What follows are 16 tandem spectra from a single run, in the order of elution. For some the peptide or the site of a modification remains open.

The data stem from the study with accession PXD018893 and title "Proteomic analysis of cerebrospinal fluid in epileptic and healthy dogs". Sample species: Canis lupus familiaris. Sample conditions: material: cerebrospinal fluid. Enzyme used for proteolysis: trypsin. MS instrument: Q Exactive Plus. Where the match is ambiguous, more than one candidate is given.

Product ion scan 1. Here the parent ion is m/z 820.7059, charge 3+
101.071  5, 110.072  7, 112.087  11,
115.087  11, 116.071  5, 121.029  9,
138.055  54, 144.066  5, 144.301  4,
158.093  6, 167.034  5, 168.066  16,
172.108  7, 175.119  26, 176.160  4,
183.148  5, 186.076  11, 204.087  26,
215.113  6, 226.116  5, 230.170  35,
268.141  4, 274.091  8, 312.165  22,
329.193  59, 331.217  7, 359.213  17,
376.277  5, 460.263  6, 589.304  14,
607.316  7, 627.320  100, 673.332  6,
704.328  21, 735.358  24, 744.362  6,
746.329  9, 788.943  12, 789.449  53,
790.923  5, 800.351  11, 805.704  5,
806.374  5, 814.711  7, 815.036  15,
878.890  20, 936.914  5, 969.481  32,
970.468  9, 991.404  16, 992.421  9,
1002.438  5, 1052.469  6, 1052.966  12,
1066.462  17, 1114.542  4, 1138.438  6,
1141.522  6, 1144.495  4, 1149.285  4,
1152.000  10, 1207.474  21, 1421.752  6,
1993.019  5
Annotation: 101.071 -> immonium Q, 112.087 -> immonium R-NH3, 158.093 -> y1-NH3, 175.119 -> y1, 215.113 -> y2-NH3, 226.116 -> int. PQ, 230.170 -> tag ion, 312.165 -> y3-NH3, 329.193 -> y3, 331.217 -> a1, 359.213 -> b1, 460.263 -> b2, 589.304 -> b3, 627.320 -> y12²⁺, 673.332 -> y6, 704.328 -> b4, 735.358 -> y14²⁺, 744.362 -> y7, 746.329 -> b12²⁺, 814.711 -> parent-H2O³⁺, 815.036 -> parent-NH3³⁺, 878.890 -> y17²⁺, 969.481 -> y9, 991.404 -> b7, 992.421 -> y19-NH3²⁺, 1066.462 -> b18²⁺, 1207.474 -> b9
Ranked matches:
1. (+229.16)-ETEN(+0.98)DGDTDGARPQASQEPGR 99%
Elemental formula: C94[13C]4H155N30[15N]O43 | Cleavages seen: 11 of 20 | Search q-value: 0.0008 | Order not fixed by the main ion series: D5-D7, T8-D9, G10-R12, P13-Q14, S16-E18, P19-G20

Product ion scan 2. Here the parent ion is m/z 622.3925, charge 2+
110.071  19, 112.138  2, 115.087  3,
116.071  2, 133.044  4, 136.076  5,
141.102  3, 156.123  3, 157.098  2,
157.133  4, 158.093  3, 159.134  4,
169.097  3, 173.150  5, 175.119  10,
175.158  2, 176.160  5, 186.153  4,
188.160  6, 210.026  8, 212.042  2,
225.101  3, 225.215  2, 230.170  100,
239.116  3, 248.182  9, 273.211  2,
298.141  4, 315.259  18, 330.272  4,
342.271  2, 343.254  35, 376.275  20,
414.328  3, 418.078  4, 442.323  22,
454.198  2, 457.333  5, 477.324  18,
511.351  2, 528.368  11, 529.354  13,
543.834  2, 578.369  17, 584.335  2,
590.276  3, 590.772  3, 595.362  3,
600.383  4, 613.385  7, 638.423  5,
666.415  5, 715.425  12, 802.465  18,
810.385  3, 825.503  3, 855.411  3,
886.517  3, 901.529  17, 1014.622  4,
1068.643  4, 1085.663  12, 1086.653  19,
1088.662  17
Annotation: 110.071 -> immonium H, 230.170 -> tag ion, 239.116 -> int. HT, 315.259 -> a1, 343.254 -> b1, 376.275 -> y1, 414.328 -> a2, 442.323 -> b2, 477.324 -> y2, 529.354 -> b3, 578.369 -> y3, 613.385 -> parent-H2O²⁺, 638.423 -> a4, 666.415 -> b4, 715.425 -> y4, 802.465 -> y5, 901.529 -> y6
Ranked matches:
1. (+229.16)-IVSHTTK(+229.16) 99%
Elemental formula: C50[13C]8H100N12[15N]2O15 | Cleavages seen: 6 of 6 | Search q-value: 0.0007 | Order not fixed by the main ion series: none

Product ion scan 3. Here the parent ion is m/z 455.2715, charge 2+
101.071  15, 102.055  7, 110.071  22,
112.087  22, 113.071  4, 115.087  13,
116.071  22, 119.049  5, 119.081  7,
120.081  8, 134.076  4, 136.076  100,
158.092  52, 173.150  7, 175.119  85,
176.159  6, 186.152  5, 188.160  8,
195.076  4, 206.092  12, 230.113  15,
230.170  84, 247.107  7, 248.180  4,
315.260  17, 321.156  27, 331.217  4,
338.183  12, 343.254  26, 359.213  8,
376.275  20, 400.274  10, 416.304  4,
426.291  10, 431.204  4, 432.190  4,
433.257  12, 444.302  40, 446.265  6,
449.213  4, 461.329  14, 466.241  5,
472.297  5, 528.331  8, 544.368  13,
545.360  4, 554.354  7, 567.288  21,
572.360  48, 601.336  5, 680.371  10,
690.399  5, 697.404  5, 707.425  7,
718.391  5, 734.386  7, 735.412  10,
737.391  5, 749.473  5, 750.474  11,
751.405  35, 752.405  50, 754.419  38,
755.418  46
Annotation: no ion series assigned
Ranked matches: unknown

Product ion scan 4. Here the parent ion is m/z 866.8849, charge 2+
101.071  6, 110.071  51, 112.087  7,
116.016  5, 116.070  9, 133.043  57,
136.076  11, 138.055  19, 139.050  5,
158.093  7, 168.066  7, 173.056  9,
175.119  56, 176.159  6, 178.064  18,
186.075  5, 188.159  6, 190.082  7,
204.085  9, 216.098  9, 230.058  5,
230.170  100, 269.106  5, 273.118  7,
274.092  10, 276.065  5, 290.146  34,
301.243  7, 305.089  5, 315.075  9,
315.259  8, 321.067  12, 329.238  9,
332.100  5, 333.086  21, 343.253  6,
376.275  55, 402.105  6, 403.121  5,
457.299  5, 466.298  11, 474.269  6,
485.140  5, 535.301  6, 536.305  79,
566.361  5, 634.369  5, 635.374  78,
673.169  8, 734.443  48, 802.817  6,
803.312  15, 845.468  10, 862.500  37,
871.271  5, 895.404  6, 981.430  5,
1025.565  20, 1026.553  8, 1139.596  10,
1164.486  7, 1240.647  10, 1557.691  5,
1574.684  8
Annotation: 101.071 -> immonium Q, 133.043 -> immonium C(cam), 136.076 -> immonium Y, 173.056 -> b2, 230.170 -> tag ion, 305.089 -> a3, 315.075 -> b3-H2O, 333.086 -> b3, 376.275 -> y1, 536.305 -> y2, 635.374 -> y3, 734.443 -> y4, 845.468 -> y5-NH3, 862.500 -> y5, 871.271 -> b7, 1025.565 -> y6, 1240.647 -> y8
Ranked matches:
1. GDC(+57.02)C(+57.02)TNYQVVC(+57.02)K(+229.16) 99%
Elemental formula: C67[13C]4H114N19[15N]O24S3 | Cleavages seen: 9 of 11 | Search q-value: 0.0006 | Protein match: Autotaxin (ENPP2, A0A8C0YTW1) | Residues: 223-234 | Species: Canis lupus | Order not fixed by the main ion series: G1-D2, T5-N6

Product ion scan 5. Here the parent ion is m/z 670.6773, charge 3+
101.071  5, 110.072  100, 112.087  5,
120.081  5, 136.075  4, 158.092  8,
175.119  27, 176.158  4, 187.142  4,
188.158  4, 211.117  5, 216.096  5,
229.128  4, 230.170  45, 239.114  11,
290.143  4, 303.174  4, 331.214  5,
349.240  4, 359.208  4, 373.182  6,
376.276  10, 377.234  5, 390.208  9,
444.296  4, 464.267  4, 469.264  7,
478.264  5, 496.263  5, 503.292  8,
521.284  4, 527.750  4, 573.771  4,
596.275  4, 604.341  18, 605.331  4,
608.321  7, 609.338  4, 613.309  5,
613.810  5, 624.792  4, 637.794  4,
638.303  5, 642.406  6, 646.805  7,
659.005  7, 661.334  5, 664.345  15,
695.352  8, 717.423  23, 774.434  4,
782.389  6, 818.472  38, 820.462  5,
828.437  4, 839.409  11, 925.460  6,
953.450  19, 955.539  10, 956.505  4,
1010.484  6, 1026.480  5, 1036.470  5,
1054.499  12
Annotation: 110.072 -> immonium H, 112.087 -> immonium R-NH3, 120.081 -> immonium F, 158.092 -> y1-NH3, 175.119 -> y1, 211.117 -> int. TH-CO, 216.096 -> int. NT, 229.128 -> y2-NH3, 230.170 -> tag ion, 239.114 -> int. TH, 303.174 -> y3, 349.240 -> a1, 373.182 -> y4-NH3, 377.234 -> b1, 390.208 -> y4, 464.267 -> b2, 469.264 -> y9-H2O²⁺, 478.264 -> y9²⁺, 503.292 -> y5, 521.284 -> b3, 596.275 -> b10²⁺, 604.341 -> y6, 608.321 -> b4, 637.794 -> b11-H2O²⁺, 646.805 -> b11²⁺, 664.345 -> parent-H2O³⁺, 695.352 -> b5, 717.423 -> y7, 782.389 -> b6, 818.472 -> y8, 839.409 -> b7, 925.460 -> a8, 953.450 -> b8, 955.539 -> y9, 1036.470 -> b9-H2O, 1054.499 -> b9
Ranked matches:
1. (+229.16)-FSGSSSGNTHTLTISGAR via the M+1 peak 90%
Elemental formula: C81[13C]4H138N25[15N]O30 | Cleavages seen: 16 of 17 | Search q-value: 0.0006 | Order not fixed by the main ion series: G16-A17

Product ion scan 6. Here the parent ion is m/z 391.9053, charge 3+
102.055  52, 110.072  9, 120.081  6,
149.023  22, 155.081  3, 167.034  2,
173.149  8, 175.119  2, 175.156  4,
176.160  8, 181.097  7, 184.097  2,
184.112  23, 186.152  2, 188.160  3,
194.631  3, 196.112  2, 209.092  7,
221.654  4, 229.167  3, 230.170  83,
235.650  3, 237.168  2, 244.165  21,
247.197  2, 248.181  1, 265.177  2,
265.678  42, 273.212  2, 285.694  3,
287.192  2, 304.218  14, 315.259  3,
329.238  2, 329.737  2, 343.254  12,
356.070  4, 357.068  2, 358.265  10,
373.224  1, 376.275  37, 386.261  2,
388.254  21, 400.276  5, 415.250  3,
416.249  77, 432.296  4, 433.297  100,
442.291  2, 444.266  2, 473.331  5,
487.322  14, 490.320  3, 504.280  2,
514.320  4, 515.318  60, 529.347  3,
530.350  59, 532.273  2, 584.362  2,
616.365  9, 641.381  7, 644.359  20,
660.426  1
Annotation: 102.055 -> immonium E, 230.170 -> tag ion, 265.678 -> y3²⁺, 358.265 -> y1-H2O, 376.275 -> y1, 415.250 -> y6²⁺, 433.297 -> y2, 514.320 -> b3, 530.350 -> y3, 641.381 -> y4-H2O
Ranked matches:
1. (+229.16)-NVAEPGK(+229.16) via the M+1 peak 85%
Elemental formula: C46[13C]8H91N11[15N]2O15 | Cleavages seen: 5 of 6 | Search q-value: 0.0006 | Order not fixed by the main ion series: V2-A3

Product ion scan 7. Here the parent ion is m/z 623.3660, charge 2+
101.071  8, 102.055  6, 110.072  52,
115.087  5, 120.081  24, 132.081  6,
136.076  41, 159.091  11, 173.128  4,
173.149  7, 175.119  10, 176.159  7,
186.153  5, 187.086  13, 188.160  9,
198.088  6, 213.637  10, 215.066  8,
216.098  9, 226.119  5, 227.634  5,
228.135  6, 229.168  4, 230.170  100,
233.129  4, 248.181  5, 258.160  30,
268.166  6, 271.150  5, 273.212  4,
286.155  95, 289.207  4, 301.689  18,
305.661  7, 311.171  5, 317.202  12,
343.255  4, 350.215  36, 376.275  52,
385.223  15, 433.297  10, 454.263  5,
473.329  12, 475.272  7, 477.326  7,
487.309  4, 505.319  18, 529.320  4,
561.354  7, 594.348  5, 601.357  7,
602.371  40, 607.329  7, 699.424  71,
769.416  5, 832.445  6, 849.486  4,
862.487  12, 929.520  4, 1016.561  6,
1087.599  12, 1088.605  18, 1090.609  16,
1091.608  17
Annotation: no ion series assigned
Ranked matches: not identified

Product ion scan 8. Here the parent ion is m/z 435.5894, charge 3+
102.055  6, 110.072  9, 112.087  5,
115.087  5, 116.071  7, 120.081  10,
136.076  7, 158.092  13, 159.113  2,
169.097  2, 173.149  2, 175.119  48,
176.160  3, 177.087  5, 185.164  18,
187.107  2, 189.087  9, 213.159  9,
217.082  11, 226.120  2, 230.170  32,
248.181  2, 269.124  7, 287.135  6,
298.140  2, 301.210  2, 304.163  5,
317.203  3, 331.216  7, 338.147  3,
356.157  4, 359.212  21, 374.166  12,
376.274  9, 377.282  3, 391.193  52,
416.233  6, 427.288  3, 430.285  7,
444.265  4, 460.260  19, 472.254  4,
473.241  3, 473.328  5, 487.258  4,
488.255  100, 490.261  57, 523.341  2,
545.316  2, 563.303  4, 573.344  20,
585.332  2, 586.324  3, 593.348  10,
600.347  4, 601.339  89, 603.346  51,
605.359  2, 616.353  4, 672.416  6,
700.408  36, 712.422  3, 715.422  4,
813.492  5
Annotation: 102.055 -> immonium E, 112.087 -> immonium R-NH3, 158.092 -> y1-NH3, 159.113 -> int. VS-CO, 169.097 -> int. VS-H2O, 175.119 -> y1, 185.164 -> int. LV-CO, 187.107 -> int. VS, 189.087 -> int. SE-CO, 213.159 -> int. LV, 217.082 -> int. SE, 230.170 -> tag ion, 287.135 -> y2-NH3, 304.163 -> y2, 331.216 -> a1, 359.212 -> b1, 374.166 -> y3-NH3, 391.193 -> y3, 460.260 -> a2, 472.254 -> y4-H2O, 488.255 -> b2, 490.261 -> y4, 573.344 -> a3, 585.332 -> y5-H2O, 586.324 -> y5-NH3, 601.339 -> b3, 603.346 -> y5, 672.416 -> a4, 700.408 -> b4, 813.492 -> b5
Ranked matches:
1. (+229.16)-EELVLVSER via the M+2 peak 99%
Elemental formula: C54[13C]4H100N13[15N]O19 | Cleavages seen: 8 of 8 | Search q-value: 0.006 | Order not fixed by the main ion series: none

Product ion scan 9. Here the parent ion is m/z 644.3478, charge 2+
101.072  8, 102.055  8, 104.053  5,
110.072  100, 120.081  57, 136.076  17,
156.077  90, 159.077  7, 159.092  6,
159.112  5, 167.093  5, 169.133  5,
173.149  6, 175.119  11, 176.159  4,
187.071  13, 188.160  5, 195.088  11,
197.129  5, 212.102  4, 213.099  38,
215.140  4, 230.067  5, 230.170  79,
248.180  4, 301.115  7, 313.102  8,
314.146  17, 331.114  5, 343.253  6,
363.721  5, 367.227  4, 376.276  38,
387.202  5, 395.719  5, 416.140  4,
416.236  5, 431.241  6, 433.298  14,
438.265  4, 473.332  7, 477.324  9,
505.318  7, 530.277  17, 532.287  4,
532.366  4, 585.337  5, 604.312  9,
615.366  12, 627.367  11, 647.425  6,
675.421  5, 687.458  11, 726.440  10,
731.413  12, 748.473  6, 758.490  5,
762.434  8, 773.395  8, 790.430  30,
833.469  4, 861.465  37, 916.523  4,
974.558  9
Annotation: 102.055 -> immonium E, 110.072 -> immonium H, 120.081 -> immonium F, 156.077 -> y1, 159.077 -> int. TG, 195.088 -> y2-H2O, 197.129 -> int. IT-H2O, 213.099 -> y2, 215.140 -> int. IT, 230.170 -> tag ion, 314.146 -> y3, 416.236 -> b2, 530.277 -> b3, 762.434 -> a5, 790.430 -> b5, 833.469 -> a6, 861.465 -> b6, 974.558 -> b7
Ranked matches:
1. (+229.16)-GENLFAITGH 99%
Elemental formula: C55[13C]4H91N14[15N]O17 | Cleavages seen: 7 of 9 | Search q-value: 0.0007 | Order not fixed by the main ion series: G1-E2, L4-F5

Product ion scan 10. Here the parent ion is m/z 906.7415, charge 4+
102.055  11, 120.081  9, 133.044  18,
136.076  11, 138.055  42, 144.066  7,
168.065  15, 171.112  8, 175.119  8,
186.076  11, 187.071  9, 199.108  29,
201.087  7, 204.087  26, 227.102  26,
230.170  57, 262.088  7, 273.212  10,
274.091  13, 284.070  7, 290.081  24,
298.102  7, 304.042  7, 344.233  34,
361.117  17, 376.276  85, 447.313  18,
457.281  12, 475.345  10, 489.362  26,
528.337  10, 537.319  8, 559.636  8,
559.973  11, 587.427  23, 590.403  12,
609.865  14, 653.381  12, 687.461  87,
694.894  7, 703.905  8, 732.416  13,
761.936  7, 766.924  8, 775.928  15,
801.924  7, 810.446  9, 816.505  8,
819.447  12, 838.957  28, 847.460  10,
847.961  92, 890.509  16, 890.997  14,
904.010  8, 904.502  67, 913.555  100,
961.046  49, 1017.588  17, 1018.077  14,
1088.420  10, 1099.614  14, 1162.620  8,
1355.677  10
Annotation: 102.055 -> immonium E, 133.044 -> immonium C(cam), 136.076 -> immonium Y, 171.112 -> int. GI, 187.071 -> int. EG, 199.108 -> int. PT, 201.087 -> int. EA, 227.102 -> int. EP, 230.170 -> tag ion, 262.088 -> int. C(+57.02)E-CO, 290.081 -> int. C(+57.02)E, 344.233 -> y4²⁺, 361.117 -> int. C(+57.02)EA, 376.276 -> y1, 457.281 -> y6²⁺, 489.362 -> y2, 528.337 -> b6²⁺, 587.427 -> b1, 590.403 -> y3, 609.865 -> b7²⁺, 653.381 -> b8²⁺, 687.461 -> y4, 694.894 -> b9-H2O²⁺, 703.905 -> b9²⁺, 732.416 -> b10²⁺, 766.924 -> b11-H2O²⁺, 775.928 -> b11²⁺, 810.446 -> b12-H2O²⁺, 816.505 -> y5, 819.447 -> b12²⁺, 838.957 -> b13-H2O²⁺, 847.961 -> b13²⁺, 904.502 -> b14²⁺, 913.555 -> y6, 961.046 -> b15²⁺, 1017.588 -> b16²⁺, 1099.614 -> y8
Ranked matches:
1. (+229.16)-K(+229.16)PQSGVYSTGSSGILLC(+57.02)EAEGEPEPTIK(+229.16) via the M+2 peak 99%
Elemental formula: C150[13C]12H264N35[15N]3O52S | Cleavages seen: 19 of 27 | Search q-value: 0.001 | Order not fixed by the main ion series: P2-V6, C17-E20, G21-E22

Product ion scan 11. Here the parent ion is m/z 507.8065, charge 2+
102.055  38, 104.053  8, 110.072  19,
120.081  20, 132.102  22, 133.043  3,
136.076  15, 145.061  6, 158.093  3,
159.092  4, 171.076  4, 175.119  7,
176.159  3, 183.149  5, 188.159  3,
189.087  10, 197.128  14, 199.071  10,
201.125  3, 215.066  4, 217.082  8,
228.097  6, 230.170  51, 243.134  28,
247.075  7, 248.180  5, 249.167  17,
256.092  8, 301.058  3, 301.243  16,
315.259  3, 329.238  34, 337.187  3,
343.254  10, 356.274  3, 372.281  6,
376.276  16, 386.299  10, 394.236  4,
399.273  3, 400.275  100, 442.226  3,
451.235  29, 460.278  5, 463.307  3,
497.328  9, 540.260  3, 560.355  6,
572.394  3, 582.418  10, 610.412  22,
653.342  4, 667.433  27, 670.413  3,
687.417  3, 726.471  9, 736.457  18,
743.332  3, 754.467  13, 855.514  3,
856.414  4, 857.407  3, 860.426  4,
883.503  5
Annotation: 102.055 -> immonium E, 132.102 -> y1, 145.061 -> int. GS, 189.087 -> int. SE-CO, 199.071 -> int. SE-H2O, 217.082 -> int. SE, 230.170 -> tag ion, 243.134 -> y2-H2O, 301.243 -> a1, 329.238 -> b1, 372.281 -> a2, 400.275 -> b2, 497.328 -> b3, 582.418 -> a4, 610.412 -> b4, 667.433 -> b5, 726.471 -> a6, 736.457 -> b6-H2O, 754.467 -> b6, 855.514 -> a7, 883.503 -> b7
Ranked matches:
1. (+229.16)-VAPLGSEL 99%
Elemental formula: C43[13C]4H80N9[15N]O14 | Cleavages seen: 7 of 7 | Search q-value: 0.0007 | Protein match: Apolipoprotein A-I (APOA1, P02648) | Residues: 142-149 | Species: Canis lupus | Order not fixed by the main ion series: none

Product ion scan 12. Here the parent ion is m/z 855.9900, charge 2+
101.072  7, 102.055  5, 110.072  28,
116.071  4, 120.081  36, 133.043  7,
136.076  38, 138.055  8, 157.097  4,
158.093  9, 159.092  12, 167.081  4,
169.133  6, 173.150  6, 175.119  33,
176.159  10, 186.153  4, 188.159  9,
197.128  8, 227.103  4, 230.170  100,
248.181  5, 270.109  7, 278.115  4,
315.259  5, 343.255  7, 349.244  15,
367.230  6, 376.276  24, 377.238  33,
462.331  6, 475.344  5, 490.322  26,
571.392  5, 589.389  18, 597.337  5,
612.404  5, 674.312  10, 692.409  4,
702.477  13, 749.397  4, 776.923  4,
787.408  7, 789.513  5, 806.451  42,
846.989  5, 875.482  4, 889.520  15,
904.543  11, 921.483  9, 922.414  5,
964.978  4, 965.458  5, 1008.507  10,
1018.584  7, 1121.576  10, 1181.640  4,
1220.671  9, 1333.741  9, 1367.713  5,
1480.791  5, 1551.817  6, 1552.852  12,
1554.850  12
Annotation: 101.072 -> immonium Q, 120.081 -> immonium F, 136.076 -> immonium Y, 158.093 -> y1-NH3, 175.119 -> y1, 230.170 -> tag ion, 278.115 -> int. NY, 349.244 -> a1, 377.238 -> b1, 462.331 -> a2, 490.322 -> b2, 571.392 -> b3-H2O, 589.389 -> b3, 692.409 -> y5, 702.477 -> b4, 789.513 -> b5, 806.451 -> y6, 846.989 -> parent-NH3²⁺, 904.543 -> b6, 921.483 -> y7, 1008.507 -> y8, 1018.584 -> b7, 1121.576 -> y9, 1181.640 -> b8, 1220.671 -> y10, 1333.741 -> y11
Ranked matches:
1. (+229.16)-FIVLSN(+0.98)NYLQIR via the M+1 peak 90%
Elemental formula: C77[13C]4H129N18[15N]O21 | Cleavages seen: 9 of 11 | Order not fixed by the main ion series: L9-I11

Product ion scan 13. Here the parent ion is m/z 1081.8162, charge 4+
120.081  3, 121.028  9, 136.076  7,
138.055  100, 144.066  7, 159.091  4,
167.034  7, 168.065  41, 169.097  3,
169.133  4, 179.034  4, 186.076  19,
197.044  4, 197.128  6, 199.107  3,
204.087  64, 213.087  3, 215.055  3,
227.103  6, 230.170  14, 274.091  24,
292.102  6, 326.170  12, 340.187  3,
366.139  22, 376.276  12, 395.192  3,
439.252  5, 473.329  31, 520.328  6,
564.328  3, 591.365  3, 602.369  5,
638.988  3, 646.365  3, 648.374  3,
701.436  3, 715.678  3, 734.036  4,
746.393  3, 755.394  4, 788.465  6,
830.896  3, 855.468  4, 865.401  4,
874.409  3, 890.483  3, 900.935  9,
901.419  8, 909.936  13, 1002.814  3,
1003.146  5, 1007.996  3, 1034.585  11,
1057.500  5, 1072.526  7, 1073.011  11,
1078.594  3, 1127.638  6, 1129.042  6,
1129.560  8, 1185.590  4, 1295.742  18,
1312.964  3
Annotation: 136.076 -> immonium Y, 159.091 -> immonium W, 230.170 -> tag ion, 326.170 -> int. PVE, 340.187 -> int. PEL, 376.276 -> y1, 395.192 -> int. PAPE, 439.252 -> int. PVEL, 473.329 -> y2, 564.328 -> y8²⁺, 602.369 -> y3, 648.374 -> y10²⁺, 701.436 -> y4, 788.465 -> y5, 830.896 -> b12²⁺, 865.401 -> b13-H2O²⁺, 874.409 -> b13²⁺, 900.935 -> b14-H2O²⁺, 901.419 -> b14-NH3²⁺, 909.936 -> b14²⁺, 1007.996 -> b16²⁺, 1072.526 -> b17²⁺, 1127.638 -> y8, 1129.042 -> b18²⁺, 1185.590 -> b19²⁺, 1295.742 -> y10
Ranked matches:
1. (+229.16)-YQLHGQQTWSSDSAPVELLLSDETLPAPELSVEPK(+229.16) via the M+1 peak 90%
Elemental formula: C188[13C]8H306N44[15N]2O63 | Cleavages seen: 14 of 34 | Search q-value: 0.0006 | Protein match: Alpha-1-B glycoprotein (A1BG, A0A8I3MIF9) | Residues: 375-409 | Species: Canis lupus | Order not fixed by the main ion series: Y1-D12, P15-V16, L20-L25, P26-A27, P28-L30

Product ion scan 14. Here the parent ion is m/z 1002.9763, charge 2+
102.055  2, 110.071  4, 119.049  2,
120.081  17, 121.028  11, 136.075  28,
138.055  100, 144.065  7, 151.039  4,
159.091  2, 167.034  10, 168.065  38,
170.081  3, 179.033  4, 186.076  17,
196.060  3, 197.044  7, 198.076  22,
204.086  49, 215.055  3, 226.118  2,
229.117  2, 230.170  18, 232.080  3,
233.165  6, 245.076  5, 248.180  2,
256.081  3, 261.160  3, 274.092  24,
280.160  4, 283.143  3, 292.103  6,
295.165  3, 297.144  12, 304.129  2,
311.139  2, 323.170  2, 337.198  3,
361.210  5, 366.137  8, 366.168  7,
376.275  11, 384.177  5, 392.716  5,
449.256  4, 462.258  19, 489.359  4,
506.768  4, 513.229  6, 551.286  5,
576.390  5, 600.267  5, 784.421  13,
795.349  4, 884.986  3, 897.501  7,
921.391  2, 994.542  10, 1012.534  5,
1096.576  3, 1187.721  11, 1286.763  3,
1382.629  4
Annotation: 102.055 -> immonium E, 120.081 -> immonium F, 136.075 -> immonium Y, 230.170 -> tag ion, 295.165 -> y2, 361.210 -> b1, 462.258 -> b2, 784.421 -> b5, 897.501 -> b6, 1012.534 -> b7
Ranked matches:
1. (+229.16)-MTPPQLDEDGSYFLY 85%
Elemental formula: C89[13C]4H134N17[15N]O29S | Cleavages seen: 6 of 14 | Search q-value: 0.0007 | Order not fixed by the main ion series: P3-Q5, E8-F13, L14-Y15

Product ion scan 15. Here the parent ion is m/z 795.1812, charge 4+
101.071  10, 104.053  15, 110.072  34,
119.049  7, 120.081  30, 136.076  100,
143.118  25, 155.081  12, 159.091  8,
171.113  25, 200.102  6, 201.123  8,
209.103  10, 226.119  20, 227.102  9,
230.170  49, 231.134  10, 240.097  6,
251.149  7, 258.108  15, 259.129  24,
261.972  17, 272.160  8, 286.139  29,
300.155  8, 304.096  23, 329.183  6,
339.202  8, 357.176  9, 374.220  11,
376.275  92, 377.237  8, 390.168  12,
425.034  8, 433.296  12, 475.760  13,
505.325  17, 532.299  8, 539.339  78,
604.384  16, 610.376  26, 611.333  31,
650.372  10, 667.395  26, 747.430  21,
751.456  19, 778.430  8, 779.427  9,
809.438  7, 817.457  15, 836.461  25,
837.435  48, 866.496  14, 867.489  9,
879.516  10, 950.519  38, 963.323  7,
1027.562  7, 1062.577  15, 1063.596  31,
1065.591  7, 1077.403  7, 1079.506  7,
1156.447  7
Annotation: 110.072 -> immonium H, 136.076 -> immonium Y, 143.118 -> a2, 155.081 -> int. PG, 171.113 -> b2, 201.123 -> int. LS, 209.103 -> int. AH, 226.119 -> int. PGA, 230.170 -> tag ion, 251.149 -> int. HL, 258.108 -> int. ADA, 272.160 -> int. TAV, 286.139 -> b3, 300.155 -> int. DAL, 329.183 -> a4, 339.202 -> int. LPGA, 357.176 -> b4, 374.220 -> y4²⁺, 376.275 -> y1, 539.339 -> y2, 610.376 -> y3, 747.430 -> y4, 836.461 -> y14²⁺, 950.519 -> y16²⁺, 1062.577 -> y7
Ranked matches:
1. VADALTTAVAHLDDLPGALSALSDLHAYK(+229.16) 90%
Elemental formula: C139[13C]4H230N35[15N]O45 | Cleavages seen: 10 of 28 | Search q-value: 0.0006 | Order not fixed by the main ion series: V1-A2, L5-D13, D14-L15, P16-L22, S23-L25

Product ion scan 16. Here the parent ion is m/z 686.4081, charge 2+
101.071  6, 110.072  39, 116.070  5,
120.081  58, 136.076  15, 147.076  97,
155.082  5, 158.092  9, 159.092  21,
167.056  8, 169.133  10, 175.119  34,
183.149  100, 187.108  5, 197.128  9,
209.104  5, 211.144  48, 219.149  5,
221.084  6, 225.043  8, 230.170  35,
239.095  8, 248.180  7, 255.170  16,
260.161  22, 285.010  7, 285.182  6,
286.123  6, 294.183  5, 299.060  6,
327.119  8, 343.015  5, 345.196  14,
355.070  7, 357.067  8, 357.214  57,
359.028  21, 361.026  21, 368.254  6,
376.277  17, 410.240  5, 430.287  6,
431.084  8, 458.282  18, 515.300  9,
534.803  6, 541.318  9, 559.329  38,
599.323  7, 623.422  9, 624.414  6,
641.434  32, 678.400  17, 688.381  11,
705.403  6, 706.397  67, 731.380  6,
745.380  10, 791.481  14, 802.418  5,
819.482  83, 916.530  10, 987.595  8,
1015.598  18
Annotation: 101.071 -> immonium Q, 120.081 -> immonium F, 147.076 -> y1, 169.133 -> int. PV-CO, 183.149 -> int. LP-CO, 197.128 -> int. PV, 211.144 -> int. LP, 230.170 -> tag ion, 260.161 -> y2, 294.183 -> int. PVP, 345.196 -> b1, 357.214 -> y3, 430.287 -> a2, 458.282 -> b2, 541.318 -> b3-H2O, 559.329 -> b3, 678.400 -> a4, 688.381 -> b4-H2O, 706.397 -> b4, 791.481 -> a5, 819.482 -> b5, 916.530 -> b6, 1015.598 -> b7
Ranked matches:
1. (+229.16)-DLTFLPVPIQ 99%
Elemental formula: C63[13C]4H107N12[15N]O17 | Cleavages seen: 9 of 9 | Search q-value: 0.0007 | Order not fixed by the main ion series: none